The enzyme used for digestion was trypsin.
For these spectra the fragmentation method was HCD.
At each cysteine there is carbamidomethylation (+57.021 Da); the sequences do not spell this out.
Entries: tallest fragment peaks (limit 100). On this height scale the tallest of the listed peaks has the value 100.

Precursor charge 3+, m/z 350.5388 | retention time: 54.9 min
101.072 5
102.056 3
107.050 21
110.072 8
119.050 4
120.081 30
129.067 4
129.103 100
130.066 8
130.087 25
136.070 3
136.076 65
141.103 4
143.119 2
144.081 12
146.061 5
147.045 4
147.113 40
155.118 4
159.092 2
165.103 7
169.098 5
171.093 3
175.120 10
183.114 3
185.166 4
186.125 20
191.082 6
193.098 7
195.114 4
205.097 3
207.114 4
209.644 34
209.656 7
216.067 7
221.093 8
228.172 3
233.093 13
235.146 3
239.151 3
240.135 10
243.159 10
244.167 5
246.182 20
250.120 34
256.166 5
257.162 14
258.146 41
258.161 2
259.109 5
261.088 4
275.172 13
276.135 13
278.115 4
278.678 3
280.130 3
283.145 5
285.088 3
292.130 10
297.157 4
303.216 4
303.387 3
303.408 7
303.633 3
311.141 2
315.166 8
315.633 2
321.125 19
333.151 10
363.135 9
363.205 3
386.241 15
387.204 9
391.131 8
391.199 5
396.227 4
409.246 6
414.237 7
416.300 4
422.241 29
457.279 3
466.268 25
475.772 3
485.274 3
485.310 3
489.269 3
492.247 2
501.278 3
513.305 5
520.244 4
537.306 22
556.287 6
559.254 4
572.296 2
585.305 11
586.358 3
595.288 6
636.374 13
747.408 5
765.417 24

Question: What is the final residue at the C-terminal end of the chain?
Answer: K, lysine.

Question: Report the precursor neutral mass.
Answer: Using (m/z − 1.00728) × 3, the mass is 1048.595 Da.

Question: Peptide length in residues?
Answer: Peptide length = 10 residues.

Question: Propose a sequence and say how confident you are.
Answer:
1. VGKEVAGYVK, probability 99%

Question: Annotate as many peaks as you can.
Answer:
ion	m/z
a2	129.10
imm Y	136.08
y1	147.11
y4	466.27
y1-NH3	130.09
y7	765.42
y5	537.31
y2	246.18
a4	386.24
y6	636.37
AGY internal	292.13
GKE internal	315.17
b4	414.24
y3	409.25
b5	513.31
y7-H2O	747.41
VAGY internal	391.20
GKE-H2O internal	297.16
b4-H2O	396.23
y9 2+	475.77
y2-H2O	228.17
imm E	102.06
a5	485.31

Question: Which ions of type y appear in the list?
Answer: y1, y2, y3, y4, y5, y6, y7 and y9.